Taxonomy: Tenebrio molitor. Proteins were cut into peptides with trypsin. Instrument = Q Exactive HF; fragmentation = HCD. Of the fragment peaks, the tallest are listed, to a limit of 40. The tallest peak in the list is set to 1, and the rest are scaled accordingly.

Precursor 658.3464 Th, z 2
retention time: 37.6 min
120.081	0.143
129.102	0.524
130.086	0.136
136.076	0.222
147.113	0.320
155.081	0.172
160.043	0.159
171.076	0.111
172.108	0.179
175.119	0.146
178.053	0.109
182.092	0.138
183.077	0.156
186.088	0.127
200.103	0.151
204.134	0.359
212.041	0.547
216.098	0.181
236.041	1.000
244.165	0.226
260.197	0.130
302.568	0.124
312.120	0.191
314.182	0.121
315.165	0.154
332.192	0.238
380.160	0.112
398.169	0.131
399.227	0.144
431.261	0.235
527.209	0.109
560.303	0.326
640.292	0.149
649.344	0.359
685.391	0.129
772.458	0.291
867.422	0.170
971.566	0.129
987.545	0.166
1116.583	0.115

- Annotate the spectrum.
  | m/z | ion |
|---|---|
| 147.113 | y1 +K |
| 204.134 | y2 +G |
| 332.192 | y3 +Q |
| 431.261 | y4 +V |
| 560.303 | y5 +E |
| 772.458 | y7 +LV |
| 987.545 | y9 +SQ |
| 1116.583 | y10 +E |
| 200.103 | b2 +QA |
| 129.102 | y1-18 |
| 130.086 | y1-17 |
| 314.182 | y3-18 |
| 315.165 | y3-17 |
| 182.092 | b2-18 |
| 183.077 | b2-17 |
| 312.120 | b3-17 |
| 398.169 | b4-18 |
| 527.209 | b5-17 |
| 640.292 | b6-17 |
| 867.422 | b8-18 |
| 172.108 | a2 |
| 649.344 | prec-18^2 |
| 186.088 | internal QG |
| 216.098 | internal SQ |

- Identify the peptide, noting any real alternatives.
  QAESQLVEVQGK 99%

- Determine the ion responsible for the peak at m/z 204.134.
  m/z 204.134 = y2; the last 2 residues (GK), charge 1+.

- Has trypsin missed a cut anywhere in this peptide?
  Zero missed sites.

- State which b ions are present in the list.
  b2.